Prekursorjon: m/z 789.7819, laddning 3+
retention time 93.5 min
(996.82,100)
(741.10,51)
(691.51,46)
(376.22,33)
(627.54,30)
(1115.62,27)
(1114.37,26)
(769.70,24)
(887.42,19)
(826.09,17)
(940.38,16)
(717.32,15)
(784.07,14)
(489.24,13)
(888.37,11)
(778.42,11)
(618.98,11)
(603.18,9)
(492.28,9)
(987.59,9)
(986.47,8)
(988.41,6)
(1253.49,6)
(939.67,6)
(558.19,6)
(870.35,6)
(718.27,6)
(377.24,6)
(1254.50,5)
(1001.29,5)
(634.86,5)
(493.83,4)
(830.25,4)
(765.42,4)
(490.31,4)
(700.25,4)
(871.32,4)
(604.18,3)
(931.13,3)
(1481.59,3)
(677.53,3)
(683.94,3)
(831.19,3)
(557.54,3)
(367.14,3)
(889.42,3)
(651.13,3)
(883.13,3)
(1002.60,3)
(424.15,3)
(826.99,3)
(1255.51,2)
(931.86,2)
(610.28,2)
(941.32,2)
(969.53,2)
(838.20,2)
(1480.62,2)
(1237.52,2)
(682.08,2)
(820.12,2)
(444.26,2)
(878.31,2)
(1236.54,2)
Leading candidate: (+229.16)-AYDGTTYLPGIVGLNNIK(+229.16), very high, 99%
Molecular formula: C103[13C]8H177N23[15N]2O31
Monoisotopic mass: 2366.3251 Da
Explained intensity: 78%
Bonds covered: 11 of 17
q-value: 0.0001
Neutral mass: 2366.324 Da
Residues the ladder does not order: A1-T6, P9-G10
Assigned peaks:
(996.82,100) (b17++)
(741.10,51) (b12++)
(691.51,46) (b11++)
(376.22,33) (y1)
(627.54,30) (y10++)
(1115.62,27) (?)
(1114.37,26) (b8)
(769.70,24) (b13++)
(887.42,19) (y6)
(826.09,17) (b14++)
(940.38,16) (b16++)
(717.32,15) (y4)
(784.07,14) (prec-H2O+++)
(489.24,13) (y2)
(888.37,11) (y6 isotope)
(778.42,11) (?)
(618.98,11) (y10-NH3++)
(603.18,9) (y3)
(492.28,9) (?)
(987.59,9) (b17-H2O++)
(986.47,8) (y7)
(988.41,6) (?)
(1253.49,6) (?)
(939.67,6) (?)
(558.19,6) (?)
(870.35,6) (?)
(718.27,6) (y4 isotope)
(377.24,6) (y1 isotope)
(1254.50,5) (?)
(1001.29,5) (b7)
(634.86,5) (b10++)
(493.83,4) (y7++)
(830.25,4) (?)
(765.42,4) (y12++)
(490.31,4) (y2 isotope)
(700.25,4) (y4-NH3)
(871.32,4) (?)
(604.18,3) (y3 isotope)
(931.13,3) (?)
(1481.59,3) (?)
(677.53,3) (?)
(683.94,3) (y11++)
(831.19,3) (?)
(557.54,3) (?)
(367.14,3) (?)
(889.42,3) (?)
(651.13,3) (?)
(883.13,3) (?)
(1002.60,3) (?)
(424.15,3) (?)
(826.99,3) (?)
(1255.51,2) (?)
(931.86,2) (?)
(610.28,2) (?)
(941.32,2) (?)
(969.53,2) (y7-NH3)
(838.20,2) (b6)
(1480.62,2) (b12)
(1237.52,2) (?)
(682.08,2) (?)
(820.12,2) (?)
(444.26,2) (?)
(878.31,2) (?)
(1236.54,2) (?)

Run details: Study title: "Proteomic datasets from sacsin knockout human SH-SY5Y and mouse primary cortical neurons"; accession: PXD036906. The sample analysed here came from Mus musculus. Digestion: trypsin. Fragmentation type: CID. Low-resolution MS/MS; allow 0.5 m/z on fragment masses.